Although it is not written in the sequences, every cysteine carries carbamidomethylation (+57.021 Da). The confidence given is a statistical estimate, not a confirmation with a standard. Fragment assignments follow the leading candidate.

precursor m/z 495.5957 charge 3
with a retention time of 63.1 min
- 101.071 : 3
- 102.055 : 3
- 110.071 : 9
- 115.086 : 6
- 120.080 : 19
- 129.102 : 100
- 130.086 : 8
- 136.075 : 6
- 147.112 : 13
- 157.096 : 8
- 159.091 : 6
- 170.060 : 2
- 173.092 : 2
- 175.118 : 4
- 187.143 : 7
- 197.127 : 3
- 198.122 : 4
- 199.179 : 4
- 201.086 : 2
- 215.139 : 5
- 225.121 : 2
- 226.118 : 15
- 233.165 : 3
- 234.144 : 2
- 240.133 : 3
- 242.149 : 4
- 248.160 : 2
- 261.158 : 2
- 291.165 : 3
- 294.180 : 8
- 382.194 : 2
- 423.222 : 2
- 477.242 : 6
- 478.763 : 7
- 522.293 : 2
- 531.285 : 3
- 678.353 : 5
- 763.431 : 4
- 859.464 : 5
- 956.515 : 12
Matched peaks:
102.055,imm E
129.102,a2
130.086,y1-NH3
147.112,y1
157.096,b2
159.091,imm W
173.092,int. AT
187.143,int. TL-CO
197.127,int. TL-H2O
215.139,int. TL
234.144,y2
291.165,y3
477.242,y4
478.763,y9^2
859.464,y8
956.515,y9
Sequences that fit:
1. GVDEKPPATLWGSK: very strong, 99%
Mods: none | Intensity explained: 62% | Bond coverage: 7 of 13

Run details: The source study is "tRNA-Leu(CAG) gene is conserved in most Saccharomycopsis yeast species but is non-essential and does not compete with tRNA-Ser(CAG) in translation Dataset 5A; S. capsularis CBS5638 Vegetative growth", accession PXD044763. Sample species: Saccharomycopsis capsularis. Recorded for this sample: strain: CBS5638; material: cells; time: 3 days (vegetative growth); medium: YPD agar. Proteolytic enzyme: trypsin. Instrument: Q Exactive, HCD.